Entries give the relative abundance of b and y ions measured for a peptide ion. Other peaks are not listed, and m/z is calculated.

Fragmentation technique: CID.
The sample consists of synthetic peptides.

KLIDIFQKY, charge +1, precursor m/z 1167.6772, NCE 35
355.27 ... 200 "b3", 470.30 ... 700 "b4", 583.38 ... 2200 "b5"
585.30 ... 600 "y4", 698.39 ... 1600 "y5", 730.45 ... 2900 "b6"
813.41 ... 1100 "y6", 858.51 ... 5498 "b7", 926.50 ... 500 "y7"
986.60 ... 10000 "b8", 1039.58 ... 700 "y8"

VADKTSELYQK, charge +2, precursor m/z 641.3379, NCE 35
258.14 ... 789 "b5^2", 275.17 ... 789 "y2", 286.14 ... 789 "b3"
340.68 ... 1053 "y5^2", 366.18 ... 526 "b7^2", 414.23 ... 2106 "b4"
434.72 ... 526 "y7^2", 438.23 ... 2106 "y3", 498.77 ... 3157 "y8^2"
504.26 ... 789 "b9^2", 515.28 ... 2368 "b5", 551.32 ... 3420 "y4"
556.29 ... 6055 "y9^2", 568.29 ... 1316 "b10^2", 591.80 ... 3420 "y10^2"
602.31 ... 1053 "b6", 680.36 ... 1316 "y5", 731.36 ... 1842 "b7"
767.39 ... 6313 "y6", 844.44 ... 2106 "b8", 868.44 ... 10000 "y7"
996.54 ... 1053 "y8", 1007.50 ... 2106 "b9", 1111.56 ... 1578 "y9"
1135.56 ... 2368 "b10"

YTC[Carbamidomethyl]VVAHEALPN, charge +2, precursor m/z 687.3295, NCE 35
230.11 ... 2900 "y2", 343.20 ... 600 "y3", 555.27 ... 100 "y10^2"
572.78 ... 200 "b10^2", 621.30 ... 900 "b11^2", 623.29 ... 100 "b5"
751.37 ... 100 "y7", 850.44 ... 200 "y8", 1031.46 ... 1300 "b9"
1144.55 ... 10000 "b10"

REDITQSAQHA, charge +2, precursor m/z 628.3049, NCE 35
227.11 ... 2400 "y2", 286.15 ... 500 "b2", 355.17 ... 300 "y3"
401.18 ... 2300 "b3", 426.21 ... 200 "y4", 428.22 ... 200 "y8^2"
451.22 ... 200 "b8^2", 513.24 ... 1600 "y5", 514.26 ... 2500 "b4"
550.25 ... 1600 "y10^2", 583.78 ... 10000 "b10^2", 615.31 ... 800 "b5"
742.35 ... 600 "y7", 743.37 ... 2700 "b6", 830.40 ... 700 "b7"
855.43 ... 1400 "y8", 901.44 ... 1801 "b8", 970.46 ... 100 "y9"
1029.50 ... 9902 "b9"